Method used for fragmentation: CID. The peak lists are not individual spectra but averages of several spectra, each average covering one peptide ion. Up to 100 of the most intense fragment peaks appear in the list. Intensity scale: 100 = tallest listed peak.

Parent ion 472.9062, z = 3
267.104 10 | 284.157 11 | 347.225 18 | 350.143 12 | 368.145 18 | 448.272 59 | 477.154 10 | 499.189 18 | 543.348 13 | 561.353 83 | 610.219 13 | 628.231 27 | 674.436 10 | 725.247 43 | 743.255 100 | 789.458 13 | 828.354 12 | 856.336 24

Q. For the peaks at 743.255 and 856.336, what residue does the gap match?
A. The gap amounts to 113.081; the matching residue is leucine or isoleucine (L/I) at residue mass 113.084.

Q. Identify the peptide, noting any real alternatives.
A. EHTMEDILTSLK [very high]

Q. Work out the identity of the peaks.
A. {"b2": 267.104, "y3": 347.225, "b3-H2O": 350.143, "y4": 448.272, "internal-TMED": 477.154, "b4": 499.189, "y5-H2O": 543.348, "y5": 561.353, "b5-H2O": 610.219, "b5": 628.231, "y6": 674.436, "b6-H2O": 725.247, "b6": 743.255, "y7": 789.458, "a7": 828.354, "b7": 856.336}

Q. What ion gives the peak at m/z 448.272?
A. m/z 448.272 is due to y4, that is, the last 4 residues (TSLK), charge 1+.

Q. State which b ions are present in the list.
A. b2, b4, b5, b6 and b7.

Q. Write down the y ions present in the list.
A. y3, y4, y5, y6 and y7.